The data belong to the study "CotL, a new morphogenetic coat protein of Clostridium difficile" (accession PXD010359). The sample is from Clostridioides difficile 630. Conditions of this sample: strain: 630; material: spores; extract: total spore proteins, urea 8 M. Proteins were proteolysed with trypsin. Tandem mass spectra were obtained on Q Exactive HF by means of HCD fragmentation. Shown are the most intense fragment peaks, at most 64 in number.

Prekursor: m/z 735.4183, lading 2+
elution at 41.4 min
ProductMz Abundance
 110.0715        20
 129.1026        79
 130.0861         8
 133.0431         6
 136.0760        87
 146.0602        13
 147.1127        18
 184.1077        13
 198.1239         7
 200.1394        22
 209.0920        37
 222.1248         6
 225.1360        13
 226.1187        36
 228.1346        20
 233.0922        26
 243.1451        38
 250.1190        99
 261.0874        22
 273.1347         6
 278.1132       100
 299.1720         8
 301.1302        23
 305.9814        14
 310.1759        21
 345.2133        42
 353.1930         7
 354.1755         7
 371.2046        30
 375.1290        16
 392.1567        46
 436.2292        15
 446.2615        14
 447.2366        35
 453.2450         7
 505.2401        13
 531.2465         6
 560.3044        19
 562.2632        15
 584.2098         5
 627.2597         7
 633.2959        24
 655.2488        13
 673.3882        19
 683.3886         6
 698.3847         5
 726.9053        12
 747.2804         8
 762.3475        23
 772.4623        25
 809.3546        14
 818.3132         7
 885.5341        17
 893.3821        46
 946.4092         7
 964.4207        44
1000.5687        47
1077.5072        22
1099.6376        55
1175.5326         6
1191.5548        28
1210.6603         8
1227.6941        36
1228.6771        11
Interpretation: NKQVDIVINTPTK
Confidence: high
Mods: none
Calculated monoisotopic mass: 1468.8249 Da
Mass error: -2.0 ppm
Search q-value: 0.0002
Precursor neutral mass: 1468.822 Da
Order not shown by the fragments: N1-K2, P11-T12
Marked peaks:
- 129.1026: y1-18
- 130.0861: y1-17
- 147.1127: y1
- 225.1360: b2-18
- 226.1187: b2-17
- 243.1451: b2
- 345.2133: y3
- 353.1930: b3-18
- 354.1755: b3-17
- 371.2046: b3
- 446.2615: y4
- 453.2450: b4-17
- 560.3044: y5
- 673.3882: y6
- 698.3847: b6
- 726.9053: precursor-17^2
- 772.4623: y7
- 885.5341: y8
- 1000.5687: y9
- 1099.6376: y10
- 1210.6603: y11-17
- 1227.6941: y11